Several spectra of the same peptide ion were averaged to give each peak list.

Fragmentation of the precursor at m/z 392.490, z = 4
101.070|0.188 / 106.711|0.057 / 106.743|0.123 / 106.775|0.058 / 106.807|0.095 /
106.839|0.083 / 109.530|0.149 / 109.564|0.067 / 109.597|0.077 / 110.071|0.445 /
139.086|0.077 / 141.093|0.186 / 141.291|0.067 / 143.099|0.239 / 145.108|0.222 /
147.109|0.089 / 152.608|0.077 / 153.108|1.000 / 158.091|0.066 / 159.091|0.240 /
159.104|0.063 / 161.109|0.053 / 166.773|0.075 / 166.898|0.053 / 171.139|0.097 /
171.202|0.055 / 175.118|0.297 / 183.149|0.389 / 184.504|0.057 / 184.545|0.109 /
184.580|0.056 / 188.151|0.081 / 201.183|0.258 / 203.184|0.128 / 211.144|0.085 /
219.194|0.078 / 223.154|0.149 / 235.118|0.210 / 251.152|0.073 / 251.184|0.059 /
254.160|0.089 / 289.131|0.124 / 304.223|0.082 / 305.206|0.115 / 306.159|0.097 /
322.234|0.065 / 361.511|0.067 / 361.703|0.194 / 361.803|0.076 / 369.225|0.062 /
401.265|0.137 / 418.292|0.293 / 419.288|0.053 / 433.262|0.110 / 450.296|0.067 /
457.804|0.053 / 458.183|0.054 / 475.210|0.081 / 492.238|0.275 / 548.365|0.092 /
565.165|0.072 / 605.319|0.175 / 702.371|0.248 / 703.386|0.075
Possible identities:
* [iTRAQ8plex]-QK[iTRAQ8plex]PIWMR (prob. 0.99)
Modified residues: an iTRAQ 8-plex tag on the N-terminus and an iTRAQ 8-plex tag on K2
Elemental formula: C58[13C]14H119N19[15N]2O15S
Monoisotopic mass: 1565.9326 Da
Cleavages seen: 6 of 6
Fragment annotation:
175.118: y_1
306.159: y_2
492.238: y_3
605.319: y_4
702.371: y_5
433.262: b_1
158.091: y_1-NH3
289.131: y_2-NH3
475.210: y_3-NH3
101.070: Imm-Q
159.091: Imm-W
305.206: cleaved tag
703.386: y_5 13C

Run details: Organism(s): Arabidopsis thaliana. Peptides were fragmented with HCD.